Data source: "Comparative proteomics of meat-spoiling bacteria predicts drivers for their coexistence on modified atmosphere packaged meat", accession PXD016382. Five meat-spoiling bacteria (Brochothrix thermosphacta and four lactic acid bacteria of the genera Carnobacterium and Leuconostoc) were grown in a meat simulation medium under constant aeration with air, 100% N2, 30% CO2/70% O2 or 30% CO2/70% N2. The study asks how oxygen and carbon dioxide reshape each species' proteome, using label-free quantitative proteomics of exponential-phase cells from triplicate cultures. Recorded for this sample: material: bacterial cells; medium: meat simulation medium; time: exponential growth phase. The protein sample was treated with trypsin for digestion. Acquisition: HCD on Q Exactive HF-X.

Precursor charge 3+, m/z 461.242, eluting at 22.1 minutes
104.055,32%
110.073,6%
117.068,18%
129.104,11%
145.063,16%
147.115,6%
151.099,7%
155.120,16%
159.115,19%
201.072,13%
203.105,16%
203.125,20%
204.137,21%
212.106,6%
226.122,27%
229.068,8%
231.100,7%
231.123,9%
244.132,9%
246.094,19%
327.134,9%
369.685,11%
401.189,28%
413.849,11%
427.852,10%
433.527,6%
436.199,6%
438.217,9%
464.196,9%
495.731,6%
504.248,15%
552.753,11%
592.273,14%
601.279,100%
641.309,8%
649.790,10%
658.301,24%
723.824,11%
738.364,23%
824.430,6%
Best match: TEEVVAEHPDKK
Confidence: 90%
Other possibilities: none found
Chemical formula: C59H96N16O22; Monoisotopic mass: 1380.6885 Da; Intensity explained: 7%; Backbone bonds with an ion: 3 of 11; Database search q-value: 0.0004; Measured neutral mass: 1380.704 Da; Residues whose order the peaks leave open: T1-E2, E3-V5, A6-K11
Labelled peaks:
104.055,32% [?]
110.073,6% [immonium H]
117.068,18% [?]
129.104,11% [?]
145.063,16% [?]
147.115,6% [y1]
151.099,7% [?]
155.120,16% [?]
159.115,19% [?]
201.072,13% [?]
203.105,16% [a2]
203.125,20% [?]
204.137,21% [?]
212.106,6% [?]
226.122,27% [?]
229.068,8% [?]
231.100,7% [b2]
231.123,9% [?]
244.132,9% [?]
246.094,19% [?]
327.134,9% [?]
369.685,11% [?]
401.189,28% [?]
413.849,11% [?]
427.852,10% [?]
433.527,6% [?]
436.199,6% [?]
438.217,9% [?]
464.196,9% [?]
495.731,6% [?]
504.248,15% [?]
552.753,11% [?]
592.273,14% [?]
601.279,100% [?]
641.309,8% [?]
649.790,10% [?]
658.301,24% [?]
723.824,11% [?]
738.364,23% [?]
824.430,6% [y7]